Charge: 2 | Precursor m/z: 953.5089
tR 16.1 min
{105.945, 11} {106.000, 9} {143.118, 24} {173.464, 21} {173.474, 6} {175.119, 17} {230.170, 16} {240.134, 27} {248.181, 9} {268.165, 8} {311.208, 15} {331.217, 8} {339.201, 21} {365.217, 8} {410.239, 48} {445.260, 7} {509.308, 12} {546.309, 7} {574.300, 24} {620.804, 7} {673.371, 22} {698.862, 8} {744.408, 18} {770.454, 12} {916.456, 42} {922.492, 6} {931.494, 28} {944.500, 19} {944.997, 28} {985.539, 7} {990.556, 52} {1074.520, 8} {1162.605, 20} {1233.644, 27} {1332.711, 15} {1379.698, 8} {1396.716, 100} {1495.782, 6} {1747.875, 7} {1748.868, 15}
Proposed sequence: [TMT6plex]-TNEVAGDGTTTATVLAR
Confidence in the match: 99%
Other possibilities: none
Modified residues: a TMT 6/10/11-plex tag on the N-terminus | Elemental formula: C76[13C]4H137N22[15N]O30 | Monoisotopic mass: 1905.0006 Da | Mass error: +1.4 ppm | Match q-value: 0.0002 | From protein: Mitochondrial heat shock protein 60-like protein (CTHT_0006080, G0RYB3) | Organism: Chaetomium thermophilum | Precursor neutral mass: 1905.003 Da | Stretches of unproven order: G6-D7, G8-T9, T10-A16
Ion assignments: y1 (175.119), intact tag (230.170), b1 (331.217), b2 (445.260), a3 (546.309), b3 (574.300), b4 (673.371), b5 (744.408), b7 (916.456), parent-H2O^2 (944.500), parent-NH3^2 (944.997), y10 (990.556), b9 (1074.520), y12 (1162.605), y13 (1233.644), y14 (1332.711)

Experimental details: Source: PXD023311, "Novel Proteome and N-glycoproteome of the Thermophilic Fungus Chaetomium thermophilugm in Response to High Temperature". Sample species: Thermochaetoides thermophila. The sample: strain: CGMCC 3.17990; material: mycelium; medium: CCM medium; time: 3 days growth; temperature: 30, 50 and 55 °C mixed in one TMT set; fraction: 15. Protein digestion was performed with trypsin. MS2 spectra: HCD, acquired on Q Exactive Plus.